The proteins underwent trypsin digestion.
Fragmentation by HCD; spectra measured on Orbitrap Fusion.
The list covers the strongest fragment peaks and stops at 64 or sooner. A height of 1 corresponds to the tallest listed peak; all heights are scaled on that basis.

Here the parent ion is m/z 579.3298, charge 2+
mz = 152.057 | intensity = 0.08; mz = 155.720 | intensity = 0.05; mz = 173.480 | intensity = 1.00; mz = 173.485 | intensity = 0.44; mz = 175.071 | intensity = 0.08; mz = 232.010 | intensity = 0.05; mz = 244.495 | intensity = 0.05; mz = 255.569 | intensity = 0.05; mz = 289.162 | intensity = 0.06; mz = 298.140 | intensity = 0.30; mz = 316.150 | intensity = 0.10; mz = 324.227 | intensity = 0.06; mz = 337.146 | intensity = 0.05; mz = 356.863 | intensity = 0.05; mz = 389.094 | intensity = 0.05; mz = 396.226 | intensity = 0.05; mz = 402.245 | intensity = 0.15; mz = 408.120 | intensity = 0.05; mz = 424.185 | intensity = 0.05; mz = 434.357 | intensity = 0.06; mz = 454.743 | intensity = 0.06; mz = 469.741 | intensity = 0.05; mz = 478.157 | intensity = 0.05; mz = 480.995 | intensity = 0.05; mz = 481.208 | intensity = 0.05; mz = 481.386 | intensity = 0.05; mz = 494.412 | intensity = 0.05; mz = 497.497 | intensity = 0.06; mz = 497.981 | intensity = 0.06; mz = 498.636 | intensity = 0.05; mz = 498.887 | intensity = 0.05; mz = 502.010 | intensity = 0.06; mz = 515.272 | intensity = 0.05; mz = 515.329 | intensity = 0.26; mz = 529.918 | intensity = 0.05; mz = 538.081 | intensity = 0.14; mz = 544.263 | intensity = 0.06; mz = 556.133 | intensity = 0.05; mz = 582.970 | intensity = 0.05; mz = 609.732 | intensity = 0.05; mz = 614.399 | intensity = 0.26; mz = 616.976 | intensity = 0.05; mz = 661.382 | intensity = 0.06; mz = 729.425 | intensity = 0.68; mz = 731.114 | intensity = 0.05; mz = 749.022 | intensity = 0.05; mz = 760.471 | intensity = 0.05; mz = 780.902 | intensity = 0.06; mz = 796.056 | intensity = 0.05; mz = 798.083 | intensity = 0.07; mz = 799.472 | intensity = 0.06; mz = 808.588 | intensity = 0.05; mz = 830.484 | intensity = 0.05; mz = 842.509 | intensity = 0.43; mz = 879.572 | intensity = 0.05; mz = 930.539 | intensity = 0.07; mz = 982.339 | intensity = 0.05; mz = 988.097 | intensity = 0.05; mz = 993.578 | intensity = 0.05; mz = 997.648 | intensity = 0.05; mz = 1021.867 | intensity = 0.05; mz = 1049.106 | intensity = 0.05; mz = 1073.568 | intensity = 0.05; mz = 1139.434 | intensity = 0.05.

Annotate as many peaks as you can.
289.16 y2; 402.25 y3; 515.33 y4; 614.40 y5; 729.43 y6; 842.51 y7; 316.15 b3; 544.26 b5; 298.14 b3-H2O; 175.07 a2

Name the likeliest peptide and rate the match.
- DSLLDVILNR, 0.99

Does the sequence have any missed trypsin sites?
Count: 0.